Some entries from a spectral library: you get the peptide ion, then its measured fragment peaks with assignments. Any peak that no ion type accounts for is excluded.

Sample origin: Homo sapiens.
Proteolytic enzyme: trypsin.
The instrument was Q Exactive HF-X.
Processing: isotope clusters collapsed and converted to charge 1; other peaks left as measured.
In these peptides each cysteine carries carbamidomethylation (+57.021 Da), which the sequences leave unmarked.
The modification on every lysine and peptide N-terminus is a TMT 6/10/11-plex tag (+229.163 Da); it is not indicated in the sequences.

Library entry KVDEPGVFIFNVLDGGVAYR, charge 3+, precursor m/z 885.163
120.08	17	imm(F)
136.08	10	imm(Y)
175.12	30	y1+
230.17	44	whole tag
304.17	29	int. GVF
622.33	55	y6+
737.36	16	y7+
801.52	77	b3+
850.44	22	y8+
902.57	8	a4+
930.57	30	b4+
1027.62	9	b5+
1063.55	20	y10+
1084.64	71	b6+
1155.71	51	a7+
1183.71	93	b7+
1210.62	29	y11+
1302.78	14	a8+
1323.71	11	y12+
1330.78	100	b8+
1443.86	29	b9+
Posterior probability: 0.99